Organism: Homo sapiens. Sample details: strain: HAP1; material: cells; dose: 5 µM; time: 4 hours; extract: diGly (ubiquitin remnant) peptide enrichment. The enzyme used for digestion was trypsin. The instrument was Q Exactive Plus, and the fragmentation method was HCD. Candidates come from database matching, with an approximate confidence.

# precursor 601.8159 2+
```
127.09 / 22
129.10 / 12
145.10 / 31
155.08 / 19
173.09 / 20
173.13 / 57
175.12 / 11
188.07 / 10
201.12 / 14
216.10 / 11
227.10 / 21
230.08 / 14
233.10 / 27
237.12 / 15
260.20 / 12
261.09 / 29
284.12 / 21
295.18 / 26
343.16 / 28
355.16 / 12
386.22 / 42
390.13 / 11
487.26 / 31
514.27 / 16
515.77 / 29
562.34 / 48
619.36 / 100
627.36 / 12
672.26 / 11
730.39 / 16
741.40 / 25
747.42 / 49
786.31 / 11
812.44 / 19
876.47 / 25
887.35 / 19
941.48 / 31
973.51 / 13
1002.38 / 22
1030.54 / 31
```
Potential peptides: {"TAGPEQGPGLGGR(+6)": "firm, 99%"}
PTMs: a heavy SILAC label on R13
Elemental formula: C43[13C]6H81N17O18
Theoretical neutral mass: 1201.6147 Da
Cleavages seen: 7 of 12
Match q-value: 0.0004
Species: Homo sapiens
Identified fragments: y3 295.18 | y6 562.34 | y7 619.36 | y8 747.42 | y9 876.47 | y10 973.51 | y10++ 487.26 | y11 1030.54 | y11++ 515.77 | b2 173.09 | y8-NH3 730.39 | b2-H2O 155.08 | a2 145.10 | internal PE 227.10 | internal GPE 284.12 | internal PEQ 355.16